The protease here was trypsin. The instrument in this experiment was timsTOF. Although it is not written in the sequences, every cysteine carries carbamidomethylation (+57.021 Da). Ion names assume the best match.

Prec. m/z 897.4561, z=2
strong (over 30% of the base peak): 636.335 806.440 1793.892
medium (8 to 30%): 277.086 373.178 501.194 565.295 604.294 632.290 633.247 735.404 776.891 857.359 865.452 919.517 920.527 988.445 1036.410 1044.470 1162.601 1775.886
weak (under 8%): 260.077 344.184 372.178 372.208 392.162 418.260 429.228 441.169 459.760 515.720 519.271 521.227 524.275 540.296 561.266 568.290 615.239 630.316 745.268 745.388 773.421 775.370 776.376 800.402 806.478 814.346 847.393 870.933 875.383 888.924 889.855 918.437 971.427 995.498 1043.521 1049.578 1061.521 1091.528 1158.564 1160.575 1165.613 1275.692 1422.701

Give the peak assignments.
* 418.260 = y_4
* 565.295 = y_5
* 636.335 = y_6
* 735.404 = y_7
* 806.440 = y_8
* 919.517 = y_9
* 1162.601 = y_11
* 1275.692 = y_12
* 1422.701 = y_13
* 776.376 = y_14²⁺
* 372.178 = b_3
* 632.290 = b_5
* 875.383 = b_7
* 988.445 = b_8
* 1158.564 = b_10
* 501.194 = b_4-H2O
* 857.359 = b_7-H2O
* 971.427 = b_8-NH3
* 995.498 = b_9-CH4SO
* 344.184 = a_3
* 604.294 = a_5
* 865.452 = precursor-CH4SO²⁺
* 888.924 = precursor-NH3²⁺
* 1793.892 = precursor

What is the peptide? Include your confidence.
LEEM[Oxidation]INELAVAM[Oxidation]TAVK
Reliability: confident

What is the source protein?
RNP24 (TMED2, C3V9V7), residues 130 to 145.

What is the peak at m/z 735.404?
Peak at m/z 735.404, assigned y_7: the last 7 residues (VAMTAVK), charge 1+.

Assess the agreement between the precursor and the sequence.
A theoretical m/z of 897.4548 puts the error at +1.4 ppm.

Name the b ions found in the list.
b3, b5, b7, b8 and b10.